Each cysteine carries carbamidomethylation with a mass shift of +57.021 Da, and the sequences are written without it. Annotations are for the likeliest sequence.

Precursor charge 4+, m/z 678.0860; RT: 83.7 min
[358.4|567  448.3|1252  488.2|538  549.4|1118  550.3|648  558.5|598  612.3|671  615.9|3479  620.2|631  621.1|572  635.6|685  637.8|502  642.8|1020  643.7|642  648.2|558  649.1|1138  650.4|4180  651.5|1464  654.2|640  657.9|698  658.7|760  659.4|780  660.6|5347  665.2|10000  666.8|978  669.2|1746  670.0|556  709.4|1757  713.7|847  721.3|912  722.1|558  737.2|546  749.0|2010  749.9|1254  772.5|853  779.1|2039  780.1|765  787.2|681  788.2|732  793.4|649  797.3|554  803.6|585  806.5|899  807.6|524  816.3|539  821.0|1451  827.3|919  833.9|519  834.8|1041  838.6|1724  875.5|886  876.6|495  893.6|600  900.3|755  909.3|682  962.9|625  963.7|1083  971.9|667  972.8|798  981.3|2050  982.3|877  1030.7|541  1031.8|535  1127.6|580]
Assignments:
* 448.3 = y3
* 549.4 = y4
* 650.4 = y5
* 806.5 = y7
* 893.6 = y8
* 642.8 = y12²⁺
* 713.7 = b13²⁺
* 981.3 = b19²⁺
* 1030.7 = b20²⁺
* 875.5 = y8-H2O
* 651.5 = y5 iso1
* 807.6 = y7 iso1
* 876.6 = y8-H2O iso1
Interpretation: LTTPTYGDLN(+0.98)HLVSATMSGVTTCLR [fair]
Neutral mass: 2708.315 Da

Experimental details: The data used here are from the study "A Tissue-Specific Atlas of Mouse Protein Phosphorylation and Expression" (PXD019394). The analysed material came from Mus musculus. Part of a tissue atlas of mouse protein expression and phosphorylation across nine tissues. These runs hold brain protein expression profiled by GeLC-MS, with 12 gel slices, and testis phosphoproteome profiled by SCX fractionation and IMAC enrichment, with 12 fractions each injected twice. Experimental condition: run type: fraction series; material: brain; extract: whole proteome, in-gel tryptic digest; fraction: 8. Cleaved with trypsin. Tandem mass spectra were obtained on LTQ Orbitrap by means of CID fragmentation. Fragment tolerance: 0.5 m/z.